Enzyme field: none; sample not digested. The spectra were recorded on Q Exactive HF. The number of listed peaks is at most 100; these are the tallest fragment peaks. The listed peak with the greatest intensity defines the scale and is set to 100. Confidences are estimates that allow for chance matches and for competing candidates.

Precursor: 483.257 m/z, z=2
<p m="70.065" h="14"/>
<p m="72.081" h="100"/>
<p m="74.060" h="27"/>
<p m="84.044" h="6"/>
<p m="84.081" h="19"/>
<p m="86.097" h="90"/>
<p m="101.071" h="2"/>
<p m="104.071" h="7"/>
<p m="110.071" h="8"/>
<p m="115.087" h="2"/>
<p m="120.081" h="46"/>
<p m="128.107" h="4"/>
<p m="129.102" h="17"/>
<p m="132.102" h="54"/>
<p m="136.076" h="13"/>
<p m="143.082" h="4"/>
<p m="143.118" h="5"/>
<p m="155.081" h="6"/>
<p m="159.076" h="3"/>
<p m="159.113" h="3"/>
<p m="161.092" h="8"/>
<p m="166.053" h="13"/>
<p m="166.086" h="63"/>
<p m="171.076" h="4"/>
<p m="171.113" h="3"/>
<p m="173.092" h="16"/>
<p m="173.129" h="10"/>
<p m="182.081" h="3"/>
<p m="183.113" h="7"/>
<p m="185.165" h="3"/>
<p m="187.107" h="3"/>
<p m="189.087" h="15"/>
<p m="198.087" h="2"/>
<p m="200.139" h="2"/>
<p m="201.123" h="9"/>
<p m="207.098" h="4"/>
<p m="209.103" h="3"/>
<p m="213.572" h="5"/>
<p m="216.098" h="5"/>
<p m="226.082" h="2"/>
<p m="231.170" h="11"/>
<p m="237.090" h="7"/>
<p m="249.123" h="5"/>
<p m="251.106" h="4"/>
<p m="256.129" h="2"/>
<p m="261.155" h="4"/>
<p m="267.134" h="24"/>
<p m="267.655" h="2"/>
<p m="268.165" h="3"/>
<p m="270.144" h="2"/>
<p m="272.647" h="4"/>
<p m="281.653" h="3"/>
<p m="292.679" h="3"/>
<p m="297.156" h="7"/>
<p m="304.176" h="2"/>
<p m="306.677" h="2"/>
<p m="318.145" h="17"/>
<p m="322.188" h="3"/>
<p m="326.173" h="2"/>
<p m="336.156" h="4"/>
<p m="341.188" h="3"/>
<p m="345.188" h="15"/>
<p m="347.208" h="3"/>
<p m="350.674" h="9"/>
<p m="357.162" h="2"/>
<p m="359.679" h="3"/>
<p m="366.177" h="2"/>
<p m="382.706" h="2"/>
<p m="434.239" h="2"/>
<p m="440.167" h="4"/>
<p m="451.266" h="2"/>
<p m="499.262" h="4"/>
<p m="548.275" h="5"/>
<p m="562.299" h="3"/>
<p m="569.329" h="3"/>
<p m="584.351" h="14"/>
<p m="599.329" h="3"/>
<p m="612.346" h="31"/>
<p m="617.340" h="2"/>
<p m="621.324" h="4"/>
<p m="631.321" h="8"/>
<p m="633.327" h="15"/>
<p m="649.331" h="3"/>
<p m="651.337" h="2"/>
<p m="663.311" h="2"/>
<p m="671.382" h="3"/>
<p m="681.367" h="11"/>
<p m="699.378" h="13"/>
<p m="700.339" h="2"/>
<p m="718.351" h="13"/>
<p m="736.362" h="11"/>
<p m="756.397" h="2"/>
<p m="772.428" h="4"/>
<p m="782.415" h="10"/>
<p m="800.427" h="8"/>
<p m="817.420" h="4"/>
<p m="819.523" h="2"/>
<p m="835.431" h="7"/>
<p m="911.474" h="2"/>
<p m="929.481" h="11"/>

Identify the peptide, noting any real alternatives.
TSRPGISTF (near certain)

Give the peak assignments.
ion	m/z
imm L/I	86.097
y1	166.086
imm F	120.081
b6	612.346
a1	74.060
y2	267.134
b2	189.087
b3	345.188
a6	584.351
imm P	70.065
b7	699.378
b7-18	681.367
b8-18	782.415
int IS-28	173.129
int IS	201.123
b8	800.427
a2	161.092
int IS-18	183.113
int PG	155.081
int GI-28	143.118
y2-18	249.123
y3-18	336.156
a8	772.428
b2-18	171.076
b5	499.262
y6	621.324
a7	671.382
int GI	171.113
int PGI	268.165
b7-18^2+	341.188
b6^2+	306.677
Likely interfering peptide: KAFSQSSVL (2+, m/z 483.77): y1 132.102, b2 200.139, y2 231.170, b3 347.208, b4 434.239, b5 562.299, b6 649.331, b7 736.362, b8 835.431